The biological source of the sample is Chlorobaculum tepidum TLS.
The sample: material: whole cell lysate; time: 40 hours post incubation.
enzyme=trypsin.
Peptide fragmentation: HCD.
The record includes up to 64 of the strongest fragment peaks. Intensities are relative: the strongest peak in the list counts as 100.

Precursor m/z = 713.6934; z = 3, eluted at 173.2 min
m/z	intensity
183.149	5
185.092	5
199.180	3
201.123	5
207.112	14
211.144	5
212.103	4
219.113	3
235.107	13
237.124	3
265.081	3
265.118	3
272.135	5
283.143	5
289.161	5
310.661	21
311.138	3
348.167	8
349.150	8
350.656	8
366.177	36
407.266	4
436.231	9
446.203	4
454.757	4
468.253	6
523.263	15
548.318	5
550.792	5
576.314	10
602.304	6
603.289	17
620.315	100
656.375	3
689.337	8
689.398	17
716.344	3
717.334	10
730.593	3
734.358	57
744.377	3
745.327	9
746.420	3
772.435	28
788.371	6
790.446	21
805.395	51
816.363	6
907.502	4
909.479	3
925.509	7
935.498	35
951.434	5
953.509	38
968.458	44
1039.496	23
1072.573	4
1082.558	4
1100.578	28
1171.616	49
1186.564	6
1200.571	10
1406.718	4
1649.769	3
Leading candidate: DIHPLLTYFAYANPSFNR (prob. 99%)
Modified residues: none; Chemical formula: C101H143N25O27; Mass error: -0.1 ppm; Bonds covered: 13 of 17; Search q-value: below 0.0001; Observed mass: 2138.058 Da; Order taken from the database: D1-H3, P4-L5, N17-R18
Assigned peaks:
  183.15 int. PL-CO
  185.09 int. PS
  201.12 a2
  207.11 int. AY-CO
  211.14 int. PL
  212.10 int. NP
  219.11 int. FA
  235.11 int. AY
  237.12 int. TY-CO
  265.12 int. TY
  272.14 y2-NH3
  283.14 int. YF-CO
  289.16 y2
  310.66 y5++
  311.14 int. YF
  348.17 b3-H2O
  349.15 int. YAN
  366.18 b3
  436.23 y3
  446.20 int. YANP
  468.25 b8-H2O++
  523.26 y4
  548.32 a5
  550.79 b9++
  576.31 b5
  602.30 y5-H2O
  603.29 y5-NH3
  620.32 y5
  689.40 b6
  716.34 y6-H2O
  717.33 y6-NH3
  734.36 y6
  772.44 b7-H2O
  788.37 y7-NH3
  790.45 b7
  805.40 y7
  925.51 a8
  935.50 b8-H2O
  951.43 y8-NH3
  953.51 b8
  968.46 y8
  1039.50 y9
  1082.56 b9-H2O
  1100.58 b9
  1171.62 b10
  1186.56 y10